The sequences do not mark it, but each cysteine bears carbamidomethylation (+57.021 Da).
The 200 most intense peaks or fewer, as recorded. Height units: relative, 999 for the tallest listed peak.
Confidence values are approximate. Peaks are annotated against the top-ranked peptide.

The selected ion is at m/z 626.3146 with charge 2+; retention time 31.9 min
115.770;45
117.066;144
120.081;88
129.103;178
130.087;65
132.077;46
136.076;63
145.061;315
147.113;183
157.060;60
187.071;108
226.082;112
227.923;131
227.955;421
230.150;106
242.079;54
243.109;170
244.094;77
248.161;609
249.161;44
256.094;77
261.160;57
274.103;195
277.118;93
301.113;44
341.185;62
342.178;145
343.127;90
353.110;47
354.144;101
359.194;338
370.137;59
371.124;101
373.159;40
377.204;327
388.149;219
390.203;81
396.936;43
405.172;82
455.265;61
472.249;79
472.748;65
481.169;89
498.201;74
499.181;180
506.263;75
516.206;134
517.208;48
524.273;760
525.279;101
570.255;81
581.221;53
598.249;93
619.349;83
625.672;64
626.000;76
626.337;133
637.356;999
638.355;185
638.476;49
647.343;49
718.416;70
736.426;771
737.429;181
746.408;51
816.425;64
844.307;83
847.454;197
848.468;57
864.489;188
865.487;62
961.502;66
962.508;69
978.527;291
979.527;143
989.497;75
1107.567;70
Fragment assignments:
  147.113 y1
  248.161 y2
  377.204 y3
  524.273 y4
  637.356 y5
  736.426 y6
  864.489 y7
  978.527 y8
  1107.567 y9
  145.061 b2
  274.103 b3
  388.149 b4
  516.206 b5
  129.103 y1-H2O
  130.087 y1-NH3
  230.150 y2-H2O
  359.194 y3-H2O
  506.263 y4-H2O
  619.349 y5-H2O
  718.416 y6-H2O
  847.454 y7-NH3
  961.502 y8-NH3
  256.094 b3-H2O
  370.137 b4-H2O
  371.124 b4-NH3
  498.201 b5-H2O
  499.181 b5-NH3
  598.249 b6-NH3
  117.066 a2
  187.071 int GE
  226.082 int EN-H2O
  243.109 int NQ
  244.094 int EN
  261.160 int LF
  277.118 int FE
  301.113 int GEN
  342.178 int NQV
  390.203 int LFE
  455.265 int NQVL
  120.081 imm(F)
  249.161 y2 isotope
  517.208 b5 isotope
  525.279 y4 isotope
  638.355 y5 isotope
  737.429 y6 isotope
  865.487 y7 isotope
  962.508 y8-NH3 isotope
  979.527 y8 isotope
Shortlist:
1. SGENQVLFETK [high]
Mods: none
Molecular formula: C54H86N14O20
Mass error: +0.3 ppm
Matched intensity: 79%
Cleavages seen: 9 of 10
Observed mass: 1250.615 Da

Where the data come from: Species listed for the study: Mus musculus and Heterocephalus glaber. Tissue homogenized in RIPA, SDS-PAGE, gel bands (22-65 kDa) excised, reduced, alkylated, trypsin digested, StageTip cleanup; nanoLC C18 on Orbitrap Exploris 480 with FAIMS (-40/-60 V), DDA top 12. Conditions of this sample: extract: in-gel tryptic digest. Digested with trypsin. Fragmentation: HCD; instrument: Orbitrap Exploris 480.